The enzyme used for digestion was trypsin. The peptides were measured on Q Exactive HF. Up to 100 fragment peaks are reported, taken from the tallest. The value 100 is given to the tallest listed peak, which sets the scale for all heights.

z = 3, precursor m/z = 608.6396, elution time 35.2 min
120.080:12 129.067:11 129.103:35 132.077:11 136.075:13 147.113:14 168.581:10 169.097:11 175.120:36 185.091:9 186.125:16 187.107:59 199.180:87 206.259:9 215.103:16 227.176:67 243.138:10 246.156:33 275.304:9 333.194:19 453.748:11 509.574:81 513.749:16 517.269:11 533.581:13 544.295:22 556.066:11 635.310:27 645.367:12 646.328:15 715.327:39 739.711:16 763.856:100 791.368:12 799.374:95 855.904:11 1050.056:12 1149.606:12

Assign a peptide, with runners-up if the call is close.
LIAPC(+57.02)KDC(+57.02)ARPYGFR (99%)

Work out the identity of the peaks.
175.120 = y1 | 513.749 = y8^2+ | 635.310 = y10^2+ | 715.327 = y11^2+ | 763.856 = y12^2+ | 509.574 = y12^3+ | 799.374 = y13^2+ | 855.904 = y14^2+ | 227.176 = b2 | 333.194 = b6-H2O^2+ | 199.180 = a2 | 169.097 = internal AP | 120.080 = F immonium | 136.075 = Y immonium